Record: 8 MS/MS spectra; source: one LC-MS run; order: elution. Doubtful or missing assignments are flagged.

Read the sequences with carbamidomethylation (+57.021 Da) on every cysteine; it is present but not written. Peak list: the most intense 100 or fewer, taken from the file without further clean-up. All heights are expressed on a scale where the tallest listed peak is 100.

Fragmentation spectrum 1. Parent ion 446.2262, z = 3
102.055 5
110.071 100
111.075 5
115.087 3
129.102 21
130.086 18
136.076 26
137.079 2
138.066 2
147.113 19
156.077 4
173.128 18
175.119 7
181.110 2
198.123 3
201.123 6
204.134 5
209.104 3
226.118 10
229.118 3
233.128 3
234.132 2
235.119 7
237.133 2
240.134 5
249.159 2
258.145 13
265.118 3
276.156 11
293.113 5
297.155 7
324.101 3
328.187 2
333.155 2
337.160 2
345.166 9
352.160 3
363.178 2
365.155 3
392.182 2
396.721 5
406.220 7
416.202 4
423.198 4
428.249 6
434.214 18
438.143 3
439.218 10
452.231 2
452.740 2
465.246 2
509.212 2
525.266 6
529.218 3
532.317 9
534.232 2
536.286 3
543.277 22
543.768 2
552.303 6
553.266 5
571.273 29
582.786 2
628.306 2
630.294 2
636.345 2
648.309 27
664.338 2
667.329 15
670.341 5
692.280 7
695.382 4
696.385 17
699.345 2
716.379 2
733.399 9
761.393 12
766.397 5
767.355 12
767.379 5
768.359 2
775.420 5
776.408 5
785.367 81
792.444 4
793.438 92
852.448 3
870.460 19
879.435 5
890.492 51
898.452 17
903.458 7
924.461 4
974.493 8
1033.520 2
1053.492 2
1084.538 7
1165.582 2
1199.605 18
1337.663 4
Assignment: HPQAHVDIYEK [0.99]
Modified residues: none
Mass error: -0.3 ppm
Bonds covered: 10 of 10
Neutral mass: 1335.657 Da
Explained peaks:
102.055	Imm-E
110.071	Imm-H
111.075	Imm-H iso1
129.102	y1-H2O
130.086	y1-NH3
136.076	Imm-Y
137.079	Imm-Y iso1
147.113	y1
181.110	int(AH-CO)
198.123	int(PQ-CO)
201.123	int(DI-CO)
209.104	int(AH)
226.118	int(PQ)
229.118	int(DI)
235.119	b2
237.133	int(HV)
258.145	y2-H2O
265.118	int(YE-CO)
276.156	y2
293.113	int(YE)
297.155	int(PQA)
328.187	int(VDI)
337.160	int(QAH)
345.166	b3-H2O
352.160	int(HVD)
363.178	b3
392.182	int(DIY)
406.220	a4
416.202	b4-H2O
423.198	int(AHVD)
434.214	b4
439.218	y3
452.231	y7²⁺
465.246	int(HVDI)
543.277	a5
552.303	y4
553.266	b5-H2O
571.273	b5
648.309	int(PQAHVD)
667.329	y5
670.341	b6
766.397	y6
767.355	b7-H2O
768.359	b7-H2O iso1
785.367	b7
870.460	a8
898.452	b8
903.458	y7
974.493	y8
1084.538	y9-H2O
1199.605	y10

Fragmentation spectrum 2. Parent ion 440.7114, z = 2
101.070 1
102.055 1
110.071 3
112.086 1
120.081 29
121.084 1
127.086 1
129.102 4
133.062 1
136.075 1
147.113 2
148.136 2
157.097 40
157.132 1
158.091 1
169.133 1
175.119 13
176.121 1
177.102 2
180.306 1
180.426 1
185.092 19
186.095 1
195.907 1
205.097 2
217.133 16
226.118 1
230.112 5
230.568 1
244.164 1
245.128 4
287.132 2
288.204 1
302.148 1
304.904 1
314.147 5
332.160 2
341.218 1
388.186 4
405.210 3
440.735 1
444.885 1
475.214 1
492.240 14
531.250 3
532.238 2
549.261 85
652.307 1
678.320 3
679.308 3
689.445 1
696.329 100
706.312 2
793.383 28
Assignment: SPFGSTER [0.99]
Modified residues: none
Mass error: -0.5 ppm
Bonds covered: 6 of 7
Neutral mass: 879.408 Da
Explained peaks:
102.055	Imm-E
112.086	Imm-R-NH3
120.081	Imm-F
121.084	Imm-F iso1
157.097	a2
158.091	y1-NH3
175.119	y1
176.121	y1 iso1
177.102	int(FG-CO)
185.092	b2
186.095	b2 iso1
205.097	int(FG)
217.133	int(PF-CO)
245.128	int(PF)
287.132	y2-NH3
302.148	int(PFG)
314.147	b3-H2O
332.160	b3
388.186	y3-NH3
405.210	y3
475.214	y4-NH3
492.240	y4
531.250	y5-H2O
532.238	y5-NH3
549.261	y5
678.320	y6-H2O
679.308	y6-NH3
696.329	y6
793.383	y7

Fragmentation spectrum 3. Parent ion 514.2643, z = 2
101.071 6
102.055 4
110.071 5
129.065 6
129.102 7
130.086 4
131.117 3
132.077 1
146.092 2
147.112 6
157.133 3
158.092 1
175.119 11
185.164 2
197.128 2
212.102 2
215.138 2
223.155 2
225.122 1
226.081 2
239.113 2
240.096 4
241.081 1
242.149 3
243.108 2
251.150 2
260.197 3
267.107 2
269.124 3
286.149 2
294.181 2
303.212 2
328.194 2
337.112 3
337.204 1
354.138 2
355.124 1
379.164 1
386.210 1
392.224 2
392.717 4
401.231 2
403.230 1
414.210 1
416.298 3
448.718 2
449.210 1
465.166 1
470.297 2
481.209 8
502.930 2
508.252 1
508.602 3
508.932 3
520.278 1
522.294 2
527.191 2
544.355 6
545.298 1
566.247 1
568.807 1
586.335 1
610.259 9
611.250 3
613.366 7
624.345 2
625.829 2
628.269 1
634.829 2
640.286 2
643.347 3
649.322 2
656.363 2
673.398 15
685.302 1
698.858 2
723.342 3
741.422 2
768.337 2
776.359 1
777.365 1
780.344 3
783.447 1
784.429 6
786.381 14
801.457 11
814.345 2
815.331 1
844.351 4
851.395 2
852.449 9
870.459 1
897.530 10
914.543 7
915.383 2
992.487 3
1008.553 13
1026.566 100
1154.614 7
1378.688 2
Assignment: LQHEMELK [0.90]
Modified residues: none
Mass error: -2.7 ppm
Bonds covered: 5 of 7
Neutral mass: 1026.514 Da
Explained peaks:
101.071	Imm-Q
102.055	Imm-E
110.071	Imm-H
129.102	y1-H2O
130.086	y1-NH3
147.112	y1
225.122	b2-NH3
242.149	b2
260.197	y2
448.718	y7-H2O²⁺
449.210	y7-NH3²⁺
508.252	b4
520.278	y4
649.322	y5
768.337	b6
786.381	y6
Probable co-eluting peptide: ERQPLLDR (2+), giving y1 175.119, b2 286.149, y3 403.230, b3 414.210, y5 613.366, b5 624.345, y6 741.422, y7 897.530

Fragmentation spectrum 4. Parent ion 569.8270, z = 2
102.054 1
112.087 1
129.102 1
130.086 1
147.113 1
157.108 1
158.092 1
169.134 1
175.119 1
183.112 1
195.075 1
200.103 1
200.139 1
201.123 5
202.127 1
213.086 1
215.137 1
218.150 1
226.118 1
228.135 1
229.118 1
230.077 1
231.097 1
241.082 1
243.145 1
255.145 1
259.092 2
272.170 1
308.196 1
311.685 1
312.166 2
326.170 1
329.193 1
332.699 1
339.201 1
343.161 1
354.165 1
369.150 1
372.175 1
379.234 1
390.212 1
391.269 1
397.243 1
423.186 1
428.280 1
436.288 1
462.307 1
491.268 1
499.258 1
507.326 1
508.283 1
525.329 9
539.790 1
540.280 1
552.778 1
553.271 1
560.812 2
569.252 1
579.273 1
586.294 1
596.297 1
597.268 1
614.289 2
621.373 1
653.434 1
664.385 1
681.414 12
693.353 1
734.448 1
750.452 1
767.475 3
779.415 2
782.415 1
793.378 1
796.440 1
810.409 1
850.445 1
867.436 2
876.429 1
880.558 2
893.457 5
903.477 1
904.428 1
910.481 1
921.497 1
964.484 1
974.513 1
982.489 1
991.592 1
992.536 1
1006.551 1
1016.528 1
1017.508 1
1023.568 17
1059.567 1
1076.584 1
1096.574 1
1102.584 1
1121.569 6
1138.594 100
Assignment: EEINKPPIAK [0.90]
Modified residues: none
Mass error: +0.1 ppm
Bonds covered: 5 of 9
Neutral mass: 1137.639 Da
Explained peaks:
102.054	a1
129.102	y1-H2O
130.086	y1-NH3
147.113	y1
200.139	y2-H2O
201.123	y2-NH3
202.127	y2-NH3 iso1
218.150	y2
231.097	a2
241.082	b2-H2O
259.092	b2
354.165	b3-H2O
372.175	b3
596.297	b5-H2O
653.434	y6
693.353	b6-H2O
750.452	y7-NH3
767.475	y7
880.558	y8
921.497	b8
991.592	y9-H2O
992.536	b9
Probable co-eluting peptide: DLNDRPVGPR (2+), giving y1 175.119, b2 229.118, y2 272.170, y3 329.193, b3 343.161, b5 614.289, y6 681.414, y7 796.440, b7 810.409, b8 867.436, y8 910.481, b9 964.484, y9 1023.568

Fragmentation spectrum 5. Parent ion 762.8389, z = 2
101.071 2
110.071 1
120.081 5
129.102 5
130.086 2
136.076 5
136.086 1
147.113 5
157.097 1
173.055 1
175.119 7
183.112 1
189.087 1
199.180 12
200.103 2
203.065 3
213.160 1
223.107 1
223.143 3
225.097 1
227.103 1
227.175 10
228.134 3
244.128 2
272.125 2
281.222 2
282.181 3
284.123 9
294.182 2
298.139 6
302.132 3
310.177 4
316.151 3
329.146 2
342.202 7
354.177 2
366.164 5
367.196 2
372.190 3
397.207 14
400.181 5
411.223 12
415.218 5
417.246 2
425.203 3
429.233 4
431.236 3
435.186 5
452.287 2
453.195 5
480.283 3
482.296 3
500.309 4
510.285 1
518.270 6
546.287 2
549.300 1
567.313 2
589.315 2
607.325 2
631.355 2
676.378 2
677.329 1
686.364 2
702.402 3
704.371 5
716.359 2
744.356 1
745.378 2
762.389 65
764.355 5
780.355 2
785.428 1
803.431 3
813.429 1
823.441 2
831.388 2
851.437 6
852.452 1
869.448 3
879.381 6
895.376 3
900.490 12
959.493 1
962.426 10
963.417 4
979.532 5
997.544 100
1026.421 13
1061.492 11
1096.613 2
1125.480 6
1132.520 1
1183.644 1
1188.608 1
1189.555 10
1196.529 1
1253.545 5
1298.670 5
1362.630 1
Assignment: DGVGAVM[Oxidation]DSMELER [0.65]; or DGVGAVMDSM[Oxidation]ELER [0.20]
Neutral mass: 1523.663 Da
Explained peaks under the best match:
173.055	b2
175.119	y1
244.128	a3
272.125	b3
329.146	b4
372.190	a5
400.181	b5
417.246	y3
546.287	y4
677.329	y5
879.381	y7
962.426	y8-CH4SO
1026.421	y8
1061.492	y9-CH4SO
1125.480	y9
1132.520	y10-CH4SO
1189.555	y11-CH4SO
1196.529	y10
1253.545	y11

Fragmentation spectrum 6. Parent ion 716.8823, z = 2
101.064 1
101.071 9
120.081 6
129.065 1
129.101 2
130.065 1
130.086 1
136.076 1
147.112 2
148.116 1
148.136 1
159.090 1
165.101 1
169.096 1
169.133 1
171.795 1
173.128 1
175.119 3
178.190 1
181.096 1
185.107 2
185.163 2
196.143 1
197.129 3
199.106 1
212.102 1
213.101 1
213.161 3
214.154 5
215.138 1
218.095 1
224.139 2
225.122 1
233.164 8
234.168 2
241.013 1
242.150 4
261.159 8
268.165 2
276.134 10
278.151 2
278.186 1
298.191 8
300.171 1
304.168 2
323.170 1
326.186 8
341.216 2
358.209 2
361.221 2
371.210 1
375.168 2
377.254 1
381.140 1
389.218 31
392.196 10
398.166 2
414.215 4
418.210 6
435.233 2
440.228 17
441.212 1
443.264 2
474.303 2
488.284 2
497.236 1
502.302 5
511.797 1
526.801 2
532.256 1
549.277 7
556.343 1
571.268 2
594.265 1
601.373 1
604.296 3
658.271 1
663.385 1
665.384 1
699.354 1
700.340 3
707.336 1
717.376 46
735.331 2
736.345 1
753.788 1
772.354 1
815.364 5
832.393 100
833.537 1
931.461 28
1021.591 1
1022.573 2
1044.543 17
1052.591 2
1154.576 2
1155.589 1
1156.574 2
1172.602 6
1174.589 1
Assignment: LFQIVPGENPYR [0.99]
Modified residues: none
Mass error: -0.7 ppm
Bonds covered: 7 of 11
Neutral mass: 1431.750 Da
Explained peaks:
101.071	Imm-Q
120.081	Imm-F
136.076	Imm-Y
169.133	int(VP-CO)
175.119	y1
185.163	int(IV-CO)
197.129	int(VP)
212.102	int(NP)
213.161	int(IV)
214.154	int(QI-CO)
233.164	a2
234.168	a2 iso1
242.150	int(QI)
261.159	b2
276.134	int(FQ)
341.216	int(QIV)
361.221	a3
371.210	b3-H2O
375.168	int(NPY)
389.218	b3
398.166	int(PGEN)
418.210	y3-NH3
435.233	y3
474.303	a4
488.284	int(FQIV)
502.302	b4
549.277	y4
601.373	b5
815.364	y7-NH3
832.393	y7
931.461	y8
1044.543	y9
1172.602	y10

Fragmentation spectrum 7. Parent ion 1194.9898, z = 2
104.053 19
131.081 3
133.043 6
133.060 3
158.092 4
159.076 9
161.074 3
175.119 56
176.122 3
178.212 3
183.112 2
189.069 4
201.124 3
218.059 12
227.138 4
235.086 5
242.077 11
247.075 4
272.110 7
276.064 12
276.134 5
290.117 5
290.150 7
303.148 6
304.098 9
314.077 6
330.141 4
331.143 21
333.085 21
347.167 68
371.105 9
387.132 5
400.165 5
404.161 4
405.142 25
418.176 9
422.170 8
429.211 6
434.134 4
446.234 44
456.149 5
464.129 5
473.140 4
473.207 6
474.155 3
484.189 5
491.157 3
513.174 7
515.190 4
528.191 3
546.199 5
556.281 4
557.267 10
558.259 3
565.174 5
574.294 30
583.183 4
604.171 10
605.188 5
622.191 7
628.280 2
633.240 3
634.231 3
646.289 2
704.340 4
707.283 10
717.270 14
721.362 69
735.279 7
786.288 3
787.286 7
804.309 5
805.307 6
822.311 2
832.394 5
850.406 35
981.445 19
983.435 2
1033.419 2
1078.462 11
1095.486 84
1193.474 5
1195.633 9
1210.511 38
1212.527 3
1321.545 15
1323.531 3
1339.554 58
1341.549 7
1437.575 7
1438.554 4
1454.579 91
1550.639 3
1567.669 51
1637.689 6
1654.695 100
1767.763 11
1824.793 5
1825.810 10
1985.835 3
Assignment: TGMDCGLSLDEDNMEFQVGDR [0.99]
Modified residues: only the fixed ones
Mass error: -0.7 ppm
Bonds covered: 19 of 20
Neutral mass: 2387.965 Da
Explained peaks:
104.053	Imm-M
131.081	a2
133.043	Imm-C(cam)
158.092	y1-NH3
159.076	b2
161.074	int(GM-CO)
175.119	y1
176.122	y1 iso1
183.112	int(LS-H2O)
189.069	int(GM)
201.124	int(LS)
218.059	int(CG)
247.075	int(MD)
272.110	b3-H2O
276.064	int(DC)
276.134	int(FQ)
290.117	b3
290.150	y2
304.098	int(GMD)
330.141	y3-NH3
331.143	int(CGL)
333.085	int(DCG)
347.167	y3
387.132	b4-H2O
405.142	b4
418.176	int(CGLS)
429.211	y4-NH3
446.234	y4
464.129	int(GMDC)
556.281	y5-H2O
557.267	y5-NH3
565.174	b5
574.294	y5
622.191	b6
704.340	y6-NH3
707.283	a7
717.270	b7-H2O
721.362	y6
735.279	b7
804.309	b8-H2O
805.307	b8-H2O iso1
822.311	b8
832.394	y7-H2O
850.406	y7
981.445	y8
1078.462	y9-NH3
1095.486	y9
1210.511	y10
1321.545	y11-H2O
1339.554	y11
1454.579	y12
1550.639	y13-NH3
1567.669	y13
1637.689	y14-NH3
1654.695	y14
1767.763	y15
1824.793	y16
1825.810	y16 iso1

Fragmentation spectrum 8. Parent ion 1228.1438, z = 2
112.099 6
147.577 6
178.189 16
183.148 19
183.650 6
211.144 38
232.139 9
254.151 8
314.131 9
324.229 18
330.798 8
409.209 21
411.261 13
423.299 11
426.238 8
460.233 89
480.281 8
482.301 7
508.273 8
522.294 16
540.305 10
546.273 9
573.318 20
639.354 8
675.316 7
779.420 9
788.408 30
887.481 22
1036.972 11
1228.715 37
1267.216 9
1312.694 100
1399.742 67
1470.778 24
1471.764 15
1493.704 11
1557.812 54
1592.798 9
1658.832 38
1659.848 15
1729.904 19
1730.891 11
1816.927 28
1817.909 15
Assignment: VSEPLLSATSASPTQVVSQLPMGR [0.99]
Modified residues: none
Mass error: -2.4 ppm
Bonds covered: 12 of 23
Neutral mass: 2454.273 Da
Explained peaks:
183.148	int(PL-CO)
211.144	int(PL)
232.139	y2
324.229	int(PLL)
411.261	int(PLLS)
426.238	int(PTQV)
460.233	y4
482.301	int(PLLSA)
508.273	b5-H2O
573.318	y5
779.420	y15²⁺
788.408	y7
887.481	y8
1312.694	y12
1399.742	y13
1470.778	y14
1557.812	y15
1658.832	y16
1659.848	y16 iso1
1729.904	y17
1816.927	y18

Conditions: Proteins were digested with trypsin. The data come from Orbitrap Fusion Lumos.